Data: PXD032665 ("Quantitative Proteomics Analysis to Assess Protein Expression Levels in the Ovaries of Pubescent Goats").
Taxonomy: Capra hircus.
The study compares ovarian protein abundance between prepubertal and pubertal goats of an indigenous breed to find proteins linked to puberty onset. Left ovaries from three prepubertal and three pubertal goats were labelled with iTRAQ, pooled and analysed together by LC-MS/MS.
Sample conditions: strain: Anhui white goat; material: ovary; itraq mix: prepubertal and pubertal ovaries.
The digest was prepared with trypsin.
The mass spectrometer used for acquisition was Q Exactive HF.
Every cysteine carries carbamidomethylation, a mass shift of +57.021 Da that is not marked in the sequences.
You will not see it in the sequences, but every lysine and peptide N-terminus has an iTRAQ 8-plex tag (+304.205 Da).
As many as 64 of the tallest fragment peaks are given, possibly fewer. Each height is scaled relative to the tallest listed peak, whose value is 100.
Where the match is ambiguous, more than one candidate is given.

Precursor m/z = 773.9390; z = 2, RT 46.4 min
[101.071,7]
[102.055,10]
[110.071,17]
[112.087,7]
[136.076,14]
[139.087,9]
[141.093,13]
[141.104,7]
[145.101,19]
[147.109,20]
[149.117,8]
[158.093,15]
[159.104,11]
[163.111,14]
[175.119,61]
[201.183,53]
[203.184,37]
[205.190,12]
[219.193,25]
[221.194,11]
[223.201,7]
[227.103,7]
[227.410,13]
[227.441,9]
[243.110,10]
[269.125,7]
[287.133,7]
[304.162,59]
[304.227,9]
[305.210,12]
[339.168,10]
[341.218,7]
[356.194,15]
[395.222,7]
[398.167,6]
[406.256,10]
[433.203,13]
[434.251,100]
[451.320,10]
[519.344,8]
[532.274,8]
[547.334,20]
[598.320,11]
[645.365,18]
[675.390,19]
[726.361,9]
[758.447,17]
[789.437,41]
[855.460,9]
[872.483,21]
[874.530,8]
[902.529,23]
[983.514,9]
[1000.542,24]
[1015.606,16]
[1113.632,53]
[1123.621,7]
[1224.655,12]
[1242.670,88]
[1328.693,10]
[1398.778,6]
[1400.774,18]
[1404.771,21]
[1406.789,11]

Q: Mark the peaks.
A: 175.119 is y1; 304.162 is y2; 433.203 is y3; 532.274 is y4; 645.365 is y5; 758.447 is y6; 872.483 is y7; 1000.542 is y8; 1113.632 is y9; 434.251 is b1; 547.334 is b2; 675.390 is b3; 789.437 is b4; 902.529 is b5; 1015.606 is b6; 158.093 is y1-NH3; 287.133 is y2-NH3; 855.460 is y7-NH3; 983.514 is y8-NH3; 406.256 is a1; 519.344 is a2; 874.530 is a5; 243.110 is internal-QN; 341.218 is internal-NLL; 356.194 is internal-LQN; 101.071 is Imm-Q; 102.055 is Imm-E; 112.087 is Imm-R-NH3; 305.210 is intact tag

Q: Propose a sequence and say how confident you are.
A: ELQNLLVEER, 0.99

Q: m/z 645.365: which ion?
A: Peak at m/z 645.365, assigned y5: the last 5 residues (LVEER), charge 1+.

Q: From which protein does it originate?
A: ADP-ribosylation factor-like protein 6 (A0A8C2XWB2), residues 156 to 165; the same sequence is also encoded elsewhere (other genes: 1).